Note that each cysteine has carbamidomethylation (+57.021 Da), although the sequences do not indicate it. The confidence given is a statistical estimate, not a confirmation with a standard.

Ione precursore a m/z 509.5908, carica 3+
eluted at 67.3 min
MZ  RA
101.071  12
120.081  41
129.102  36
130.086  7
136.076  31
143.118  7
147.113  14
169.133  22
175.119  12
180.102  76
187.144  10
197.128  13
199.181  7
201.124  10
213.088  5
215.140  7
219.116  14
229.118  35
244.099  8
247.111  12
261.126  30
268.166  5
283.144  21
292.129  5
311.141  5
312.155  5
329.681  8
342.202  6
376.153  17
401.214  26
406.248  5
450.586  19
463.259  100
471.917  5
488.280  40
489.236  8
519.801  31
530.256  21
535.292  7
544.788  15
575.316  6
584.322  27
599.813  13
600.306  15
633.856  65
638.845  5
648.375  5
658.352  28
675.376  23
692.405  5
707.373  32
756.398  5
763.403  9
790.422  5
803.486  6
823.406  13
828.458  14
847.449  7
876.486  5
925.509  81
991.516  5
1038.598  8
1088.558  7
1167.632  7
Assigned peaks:
147.113 y1
406.248 y3
535.292 y4
648.375 y5
763.403 y6
876.486 y7
991.516 y8
1088.558 y9
544.788 y9++
311.141 b2
129.102 y1-H2O
130.086 y1-NH3
261.126 y2-NH3
599.813 y10-H2O++
600.306 y10-NH3++
283.144 a2
342.202 internal-IDI
101.071 imm. Q
120.081 imm. F
136.076 imm. Y
Proposed sequence: FYQPDIDIEKMK
Match confidence: secure
PTMs: none; Intensity explained: 25%; Neutral mass: 1525.751 Da; Residues the ladder does not order: F1-Y2, K10-M11
Probably mixed in: IM[Oxidation]VELPGIKEPER (3+, m/z 509.61): y1 175.119, y3 401.214, b4 489.236, y4 530.256, y5 658.352, b7 756.398, y7 828.458, y8 925.509, y9 1038.598, y10 1167.632

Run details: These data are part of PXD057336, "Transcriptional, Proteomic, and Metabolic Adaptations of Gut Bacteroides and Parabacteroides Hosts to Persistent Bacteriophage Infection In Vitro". The proteins had been digested by trypsin. Instrument used: Orbitrap Exploris 480. Fragmentation used: HCD.